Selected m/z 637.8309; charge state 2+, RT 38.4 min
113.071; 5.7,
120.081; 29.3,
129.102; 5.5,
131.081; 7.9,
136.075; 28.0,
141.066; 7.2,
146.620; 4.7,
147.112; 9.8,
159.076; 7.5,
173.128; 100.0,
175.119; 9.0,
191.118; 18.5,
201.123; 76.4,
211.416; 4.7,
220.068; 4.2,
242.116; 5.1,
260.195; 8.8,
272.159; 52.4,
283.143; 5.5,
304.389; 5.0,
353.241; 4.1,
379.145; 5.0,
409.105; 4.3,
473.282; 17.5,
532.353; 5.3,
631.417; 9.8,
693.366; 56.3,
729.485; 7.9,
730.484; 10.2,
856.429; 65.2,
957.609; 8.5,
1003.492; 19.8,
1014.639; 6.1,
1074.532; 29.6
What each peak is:
173.128	a(2)
201.123	b(2)
856.429	y(8)
693.366	y(7)
272.159	b(3)
1074.532	y(10)
120.081	imm(F)
136.075	imm(Y)
1003.492	y(9)
473.282	y(5)
175.119	y(1)
Best match: SIAFYGYGAVAR [very strong]
Mods: none
Formula: C60H87N15O16
Intensity explained: 75%
Residues whose order the peaks leave open: S1-I2, G6-Y7, G8-A11

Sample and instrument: The sample analysed here came from Prorocentrum donghaiense. Metaproteomic comparison of field-collected cells of the bloom-forming marine dinoflagellate Prorocentrum donghaiense at non-bloom, mid-bloom and late-bloom stages, asking how high biomass growth is sustained under low CO2 and inorganic nutrients. The deposited runs appear to be high-pH fractions of peptide samples. Protease for the digest: trypsin. Data were collected with HCD fragmentation on Q Exactive HF.